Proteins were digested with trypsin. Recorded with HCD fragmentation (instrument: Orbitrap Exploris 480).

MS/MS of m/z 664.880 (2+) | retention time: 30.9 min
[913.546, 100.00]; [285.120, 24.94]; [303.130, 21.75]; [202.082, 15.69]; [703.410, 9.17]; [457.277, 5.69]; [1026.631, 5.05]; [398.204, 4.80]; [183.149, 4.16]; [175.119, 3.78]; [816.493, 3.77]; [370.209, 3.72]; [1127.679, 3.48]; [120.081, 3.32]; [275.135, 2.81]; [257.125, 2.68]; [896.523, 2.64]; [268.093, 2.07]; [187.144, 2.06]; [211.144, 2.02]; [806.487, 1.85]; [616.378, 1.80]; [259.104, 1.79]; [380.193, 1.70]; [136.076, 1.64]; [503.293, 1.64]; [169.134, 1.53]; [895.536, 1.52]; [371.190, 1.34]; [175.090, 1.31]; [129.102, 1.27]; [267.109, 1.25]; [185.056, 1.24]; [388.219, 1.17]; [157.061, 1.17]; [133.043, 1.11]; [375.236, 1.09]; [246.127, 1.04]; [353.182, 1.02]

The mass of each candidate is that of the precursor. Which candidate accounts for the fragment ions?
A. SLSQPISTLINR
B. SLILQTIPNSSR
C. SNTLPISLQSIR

Final answer: C, SNTLPISLQSIR. Series b and y, matched ions: 6 for A, 1 for B and 12 for C.

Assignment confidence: 0.99
Peak identities: 175.12 = y1 | 375.24 = y3 | 503.29 = y4 | 616.38 = y5 | 703.41 = y6 | 816.49 = y7 | 913.55 = y8 | 457.28 = y8^2 | 1026.63 = y9 | 1127.68 = y10 | 202.08 = b2 | 303.13 = b3 | 895.54 = y8-H2O | 896.52 = y8-NH3 | 185.06 = b2-NH3 | 285.12 = b3-H2O | 398.20 = b4-H2O | 275.14 = a3 | 183.15 = internal LP-CO | 211.14 = internal LP